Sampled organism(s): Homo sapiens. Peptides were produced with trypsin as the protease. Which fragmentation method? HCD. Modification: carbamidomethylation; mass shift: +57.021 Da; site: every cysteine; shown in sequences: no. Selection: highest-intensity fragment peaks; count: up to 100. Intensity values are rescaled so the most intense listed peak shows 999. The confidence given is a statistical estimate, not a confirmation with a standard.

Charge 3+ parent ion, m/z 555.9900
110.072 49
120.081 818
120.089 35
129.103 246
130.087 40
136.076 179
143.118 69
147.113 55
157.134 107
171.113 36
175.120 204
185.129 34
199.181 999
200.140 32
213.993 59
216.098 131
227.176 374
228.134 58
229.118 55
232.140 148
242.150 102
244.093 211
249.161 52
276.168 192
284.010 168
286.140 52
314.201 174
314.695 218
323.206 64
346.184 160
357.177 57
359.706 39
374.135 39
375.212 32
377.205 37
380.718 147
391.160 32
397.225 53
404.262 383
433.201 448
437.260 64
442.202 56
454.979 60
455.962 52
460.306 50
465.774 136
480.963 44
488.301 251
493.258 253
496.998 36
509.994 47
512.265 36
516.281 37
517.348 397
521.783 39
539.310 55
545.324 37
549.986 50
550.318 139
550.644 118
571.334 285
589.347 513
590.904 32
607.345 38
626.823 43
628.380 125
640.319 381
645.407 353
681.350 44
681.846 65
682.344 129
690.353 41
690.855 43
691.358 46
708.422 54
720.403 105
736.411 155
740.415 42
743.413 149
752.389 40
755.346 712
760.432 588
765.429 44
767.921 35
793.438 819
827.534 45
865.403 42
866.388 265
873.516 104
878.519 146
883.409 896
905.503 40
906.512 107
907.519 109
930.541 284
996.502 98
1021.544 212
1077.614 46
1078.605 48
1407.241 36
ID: RFALTFGLDQLKTR (tentative, 50%); RFALTFGLDQIKTR (tentative, 50%)
Mass alone cannot separate the I and L versions.
Measured neutral mass: 1664.948 Da
Fragment ions (top candidate): immonium F (120.081); int. GL-CO (143.118); int. AL-CO (157.134); int. GL (171.113); y1 (175.120); int. AL (185.129); int. DQ-CO (216.098); int. LD (229.118); int. QL (242.150); int. DQ (244.093); y2 (276.168); int. GLD (286.140); y5-H2O++ (314.201); y5-NH3++ (314.695); y5++ (323.206); int. LDQ (357.177); b6-H2O++ (359.706); b3 (375.212); y6++ (380.718); b7++ (397.225); y3 (404.262); y7++ (437.260); a4 (460.306); y8++ (465.774); b4 (488.301); y4 (517.348); y9++ (539.310); p-H2O+++ (549.986); p-NH3+++ (550.318); b5-H2O (571.334); b5 (589.347); y5-NH3 (628.380); y5 (645.407); a6 (708.422); b6 (736.411); y6-NH3 (743.413); y6 (760.432); b7 (793.438); y7 (873.516); b8 (906.512); b8 13C (907.519); y8 (930.541); b9 (1021.544); y9 (1077.614)